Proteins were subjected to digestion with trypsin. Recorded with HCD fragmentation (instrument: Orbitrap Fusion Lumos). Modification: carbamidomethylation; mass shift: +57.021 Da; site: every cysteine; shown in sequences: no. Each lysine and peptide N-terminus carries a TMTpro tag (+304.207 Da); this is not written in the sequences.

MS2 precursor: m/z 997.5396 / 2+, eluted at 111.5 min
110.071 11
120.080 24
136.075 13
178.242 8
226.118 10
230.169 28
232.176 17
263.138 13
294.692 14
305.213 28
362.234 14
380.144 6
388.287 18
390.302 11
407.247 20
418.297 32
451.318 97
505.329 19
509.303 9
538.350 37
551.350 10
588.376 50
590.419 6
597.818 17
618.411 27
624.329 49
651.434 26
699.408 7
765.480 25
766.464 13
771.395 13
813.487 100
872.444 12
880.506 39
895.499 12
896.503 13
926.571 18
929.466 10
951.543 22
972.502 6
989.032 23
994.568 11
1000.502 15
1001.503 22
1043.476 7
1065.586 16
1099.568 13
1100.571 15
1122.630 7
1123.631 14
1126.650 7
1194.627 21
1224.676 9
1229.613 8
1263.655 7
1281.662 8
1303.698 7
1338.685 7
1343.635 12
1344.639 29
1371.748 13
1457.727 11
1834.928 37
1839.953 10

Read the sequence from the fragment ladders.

The neutral mass calculated from the precursor m/z 997.5396 and charge 2+ is 1993.065 Da.

y series | from C-terminus | start H2O + H+ (19.018):
y1 451.318: +432.300 = K(+304.21)
y2 538.350: +87.032 = S
y3 651.434: +113.084 = L/I
y4 766.464: +115.030 = D
y5 895.499: +129.035 = E
y6 994.568: +99.069 = V
y? 1122.630: +128.062 = a gap that may be Q, or A + G (this step gives no order)
What remains between the final y ion and the whole peptide (MH+)? 871.44 = a gap of unknown composition

Here is the b series, read from the N-terminus and starting from a proton (1.007):
b1 362.234: +361.227 = G with the terminal +304.21
b2 509.303: +147.069 = F
b3 624.329: +115.026 = D
b4 771.395: +147.066 = F
b5 872.444: +101.049 = T
b6 929.466: +57.022 = G
b7 1000.502: +71.036 = A
b8 1099.568: +99.066 = V
b10 1343.635: +244.067 = a gap that may be D + E (this step gives no order)
Step from the final b ion to the whole peptide (MH+ - H2O): 632.43 = a gap of unknown composition

The match is GFDFTGAVEDISK (calculated mass 1993.065 Da). The ladders do not distinguish L from I.

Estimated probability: 99%
Fragment ions: F immonium (120.080), cleaved tag (305.213), b1 (362.234), y1 (451.318), b2 (509.303), y2 (538.350), b3 (624.329), y3 (651.434), y4 (766.464), b4 (771.395), b5 (872.444), y5 (895.499), y5+i (896.503), b6 (929.466), a7 (972.502), parent-NH3^2 (989.032), y6 (994.568), b7 (1000.502), b8 (1099.568), b8+i (1100.571), y8 (1122.630), b10 (1343.635)